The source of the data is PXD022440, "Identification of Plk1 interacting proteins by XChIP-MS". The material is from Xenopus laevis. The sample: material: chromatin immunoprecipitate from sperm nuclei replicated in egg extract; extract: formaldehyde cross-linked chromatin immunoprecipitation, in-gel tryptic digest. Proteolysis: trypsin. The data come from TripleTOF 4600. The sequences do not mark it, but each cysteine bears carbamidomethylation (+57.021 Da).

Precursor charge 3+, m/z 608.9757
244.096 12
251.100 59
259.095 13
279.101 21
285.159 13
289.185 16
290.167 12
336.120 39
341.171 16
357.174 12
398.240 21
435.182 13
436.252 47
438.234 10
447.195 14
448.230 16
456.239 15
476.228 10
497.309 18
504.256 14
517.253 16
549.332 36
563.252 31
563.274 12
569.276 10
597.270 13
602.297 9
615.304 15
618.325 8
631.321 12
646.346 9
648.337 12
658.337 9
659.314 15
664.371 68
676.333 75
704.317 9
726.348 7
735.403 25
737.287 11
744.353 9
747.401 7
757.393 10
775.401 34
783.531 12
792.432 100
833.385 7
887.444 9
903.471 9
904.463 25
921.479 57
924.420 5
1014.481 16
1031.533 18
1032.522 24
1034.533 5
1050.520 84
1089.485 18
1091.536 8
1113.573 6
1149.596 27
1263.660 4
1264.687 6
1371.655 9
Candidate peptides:
#1 DYGVQLVEEGADLFAAK [0.50]
#2 DYGVQLVEEGADIFAAK [0.50]
Peak annotations for the leading candidate: int. GAD 244.096; a2 251.100; int. EE 259.095; b2 279.101; int. GVQ 285.159; y3 289.185; b3 336.120; int. GVQL 398.240; b4 435.182; y4 436.252; y10-NH3^2 517.253; y5 549.332; b5 563.252; y6-H2O 646.346; a6 648.337; b6-NH3 659.314; y6 664.371; b6 676.333; y7 735.403; a7 747.401; b7-H2O 757.393; b7 775.401; y8 792.432; y9-H2O 903.471; y9 921.479; y10 1050.520; y11 1149.596; b13-H2O 1371.655